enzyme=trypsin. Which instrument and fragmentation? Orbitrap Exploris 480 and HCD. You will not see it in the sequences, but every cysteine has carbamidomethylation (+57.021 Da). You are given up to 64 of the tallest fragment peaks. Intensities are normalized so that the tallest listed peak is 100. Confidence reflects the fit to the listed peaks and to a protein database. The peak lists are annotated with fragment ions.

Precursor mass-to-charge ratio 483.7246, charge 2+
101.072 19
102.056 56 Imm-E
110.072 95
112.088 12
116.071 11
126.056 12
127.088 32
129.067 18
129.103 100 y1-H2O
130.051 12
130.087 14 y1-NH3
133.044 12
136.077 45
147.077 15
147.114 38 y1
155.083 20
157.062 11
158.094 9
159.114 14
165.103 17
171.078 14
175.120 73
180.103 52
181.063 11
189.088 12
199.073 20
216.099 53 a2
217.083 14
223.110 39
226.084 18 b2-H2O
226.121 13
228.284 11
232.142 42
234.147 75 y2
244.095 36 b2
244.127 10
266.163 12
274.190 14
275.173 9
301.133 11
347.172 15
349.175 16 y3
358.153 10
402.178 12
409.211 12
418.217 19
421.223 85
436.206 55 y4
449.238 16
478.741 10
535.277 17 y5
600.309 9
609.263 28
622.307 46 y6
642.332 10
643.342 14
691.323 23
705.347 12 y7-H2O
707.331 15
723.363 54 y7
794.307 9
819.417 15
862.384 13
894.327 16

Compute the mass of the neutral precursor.
By the relation M = (m/z − 1.00728) × 2, M is 965.435 Da.

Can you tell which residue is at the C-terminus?
Lysine, i.e. K.

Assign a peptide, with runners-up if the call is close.
1. NETSVSDSK [0.99]

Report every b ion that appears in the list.
b2.

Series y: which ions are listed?
y1, y2, y3, y4, y5, y6 and y7.

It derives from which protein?
30K protein 3 (H9B436), residues 18 to 26.

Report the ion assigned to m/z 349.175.
It is y3 at m/z 349.175: the last 3 residues (DSK), charge 1+.